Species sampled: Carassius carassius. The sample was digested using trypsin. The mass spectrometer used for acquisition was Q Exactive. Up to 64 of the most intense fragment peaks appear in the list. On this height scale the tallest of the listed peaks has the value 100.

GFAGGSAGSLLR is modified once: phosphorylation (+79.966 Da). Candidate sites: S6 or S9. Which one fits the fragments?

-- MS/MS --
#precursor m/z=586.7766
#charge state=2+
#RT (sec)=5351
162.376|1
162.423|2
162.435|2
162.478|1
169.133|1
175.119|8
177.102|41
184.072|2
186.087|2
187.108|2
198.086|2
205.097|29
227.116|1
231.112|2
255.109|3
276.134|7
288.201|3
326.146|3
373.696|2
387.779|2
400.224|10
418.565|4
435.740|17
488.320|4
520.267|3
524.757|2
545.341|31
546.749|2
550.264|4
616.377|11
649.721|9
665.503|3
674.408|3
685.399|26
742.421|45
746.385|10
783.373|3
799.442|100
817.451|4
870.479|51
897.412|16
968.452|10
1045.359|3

y4 at 488.320, y5 at 545.341 and y6 at 616.377 can be explained by S6 but not by S9. Result: site S6, GFAGGS[+79.9663]AGSLLR.

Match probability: 0.99
Assigned peaks:
175.119: y1
177.102: a2
186.087: internal AGG
205.097: b2
276.134: b3
288.201: y2
400.224: y9-98^2
435.740: y10-98^2
488.320: y4
545.341: y5
616.377: y6
685.399: y7-98
742.421: y8-98
783.373: y7
799.442: y9-98
870.479: y10-98
897.412: y9
968.452: y10